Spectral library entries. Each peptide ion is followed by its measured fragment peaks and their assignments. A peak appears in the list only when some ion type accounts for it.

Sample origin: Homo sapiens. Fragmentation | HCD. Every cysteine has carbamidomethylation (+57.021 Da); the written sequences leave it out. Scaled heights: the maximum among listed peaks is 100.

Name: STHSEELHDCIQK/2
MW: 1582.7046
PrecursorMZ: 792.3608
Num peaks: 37
101.071 7 immonium Q
110.071 100 immonium H
129.102 23 y1-H2O
130.086 11 y1-NH3
147.113 13 y1
225.098 14 internal HS
257.160 20 y2-H2O
258.144 29 y2-NH3
275.171 18 y2
276.064 6 internal DC
308.135 20 b3-H2O
326.146 29 b3
388.256 6 y3
413.178 12 b4
483.185 7 internal HSEE
518.720 6 b9++
524.207 7 b5-H2O
526.207 7 internal LHDC
542.218 9 b5
548.286 27 y4
598.735 21 b10++
653.249 5 b6-H2O
663.311 18 y5
671.260 16 b6
689.314 14 y11-H2O++
698.319 27 y11++
783.353 14 p-H2O++
784.349 20 b7
800.372 20 y6
913.451 14 y7
921.402 6 b8
1036.432 15 b9
1042.499 11 y8
1171.545 13 y9
1196.461 8 b10
1258.571 40 y10
1309.549 6 b11
Probability correct: 0.99